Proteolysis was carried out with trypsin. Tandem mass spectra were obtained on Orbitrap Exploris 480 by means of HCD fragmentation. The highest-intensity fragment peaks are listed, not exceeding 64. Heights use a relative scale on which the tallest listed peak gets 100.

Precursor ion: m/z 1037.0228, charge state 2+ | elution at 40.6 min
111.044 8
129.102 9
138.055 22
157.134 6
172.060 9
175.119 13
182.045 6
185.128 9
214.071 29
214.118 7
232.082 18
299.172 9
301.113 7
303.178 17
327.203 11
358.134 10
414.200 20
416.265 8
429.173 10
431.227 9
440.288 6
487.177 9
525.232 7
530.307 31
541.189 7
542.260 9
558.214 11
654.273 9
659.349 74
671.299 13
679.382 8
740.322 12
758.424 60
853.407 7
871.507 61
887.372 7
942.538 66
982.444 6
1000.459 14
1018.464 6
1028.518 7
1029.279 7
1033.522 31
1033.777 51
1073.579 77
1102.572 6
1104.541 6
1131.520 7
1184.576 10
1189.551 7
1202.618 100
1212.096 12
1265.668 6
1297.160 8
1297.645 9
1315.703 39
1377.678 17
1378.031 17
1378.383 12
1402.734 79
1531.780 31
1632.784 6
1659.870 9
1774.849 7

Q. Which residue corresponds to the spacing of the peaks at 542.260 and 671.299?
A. Taking the difference yields 129.039, in agreement with glutamate (E), residue mass 129.043.

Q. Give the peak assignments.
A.
mz,ion
1202.618,y10
1402.734,y12
1073.579,y9
659.349,y5
942.538,y8
871.507,y7
758.424,y6
1315.703,y11
530.307,y4
1531.780,y13
414.200,b4
303.178,y2
1000.459,b9
175.119,y1
671.299,b6
740.322,b7-H2O
429.173,internal ANDQ
358.134,internal NDQ
299.172,b3
654.273,b6-NH3
185.128,b2
487.177,internal NDQE
542.260,b5
416.265,y3
301.113,internal AND
525.232,b5-NH3
853.407,b8-H2O
1028.518,parent-NH3++
1774.849,y15
982.444,b9-H2O
157.134,a2

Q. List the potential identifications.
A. IANDQESLEMALVENIQR
Confidence: firm, 99%
Close rivals: -